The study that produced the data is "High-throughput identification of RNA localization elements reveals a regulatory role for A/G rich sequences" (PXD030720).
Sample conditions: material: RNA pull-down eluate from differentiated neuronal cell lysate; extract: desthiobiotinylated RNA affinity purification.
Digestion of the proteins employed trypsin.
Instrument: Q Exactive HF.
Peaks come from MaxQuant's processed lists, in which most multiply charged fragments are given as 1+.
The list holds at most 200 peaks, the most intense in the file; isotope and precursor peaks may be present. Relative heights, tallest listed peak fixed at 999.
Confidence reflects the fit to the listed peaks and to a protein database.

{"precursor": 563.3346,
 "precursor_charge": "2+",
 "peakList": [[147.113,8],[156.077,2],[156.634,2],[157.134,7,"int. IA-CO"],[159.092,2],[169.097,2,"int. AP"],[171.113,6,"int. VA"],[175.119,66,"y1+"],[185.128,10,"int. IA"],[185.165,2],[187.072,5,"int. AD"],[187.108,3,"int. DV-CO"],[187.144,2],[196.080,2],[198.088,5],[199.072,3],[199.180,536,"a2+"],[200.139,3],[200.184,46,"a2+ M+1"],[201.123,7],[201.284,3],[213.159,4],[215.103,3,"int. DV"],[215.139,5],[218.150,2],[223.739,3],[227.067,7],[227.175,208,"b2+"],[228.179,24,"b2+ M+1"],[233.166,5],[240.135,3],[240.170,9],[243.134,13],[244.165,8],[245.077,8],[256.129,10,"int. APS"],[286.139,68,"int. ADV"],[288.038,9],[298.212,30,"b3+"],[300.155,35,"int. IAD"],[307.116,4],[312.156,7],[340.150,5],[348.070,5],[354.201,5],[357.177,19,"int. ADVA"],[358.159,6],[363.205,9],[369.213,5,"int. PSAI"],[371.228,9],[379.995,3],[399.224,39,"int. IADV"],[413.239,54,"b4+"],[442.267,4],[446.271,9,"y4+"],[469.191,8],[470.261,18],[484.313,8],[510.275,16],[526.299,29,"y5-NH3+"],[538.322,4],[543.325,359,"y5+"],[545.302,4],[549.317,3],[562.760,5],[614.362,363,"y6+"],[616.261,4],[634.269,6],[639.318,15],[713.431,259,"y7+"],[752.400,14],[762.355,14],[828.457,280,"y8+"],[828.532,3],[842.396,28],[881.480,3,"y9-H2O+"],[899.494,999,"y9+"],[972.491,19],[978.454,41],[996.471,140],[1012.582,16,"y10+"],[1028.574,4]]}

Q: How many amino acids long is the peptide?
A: Residue count: 11.

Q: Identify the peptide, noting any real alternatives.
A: LIADVAPSAIR
Reliability: 99%

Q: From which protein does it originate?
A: Flap endonuclease 1 (Fen1, P39749), residues 9 to 19.

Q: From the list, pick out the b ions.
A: b2, b3 and b4.

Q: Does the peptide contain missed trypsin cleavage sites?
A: None present.

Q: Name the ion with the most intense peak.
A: m/z 899.494 is y9+: the last 9 residues (ADVAPSAIR), charge 1+.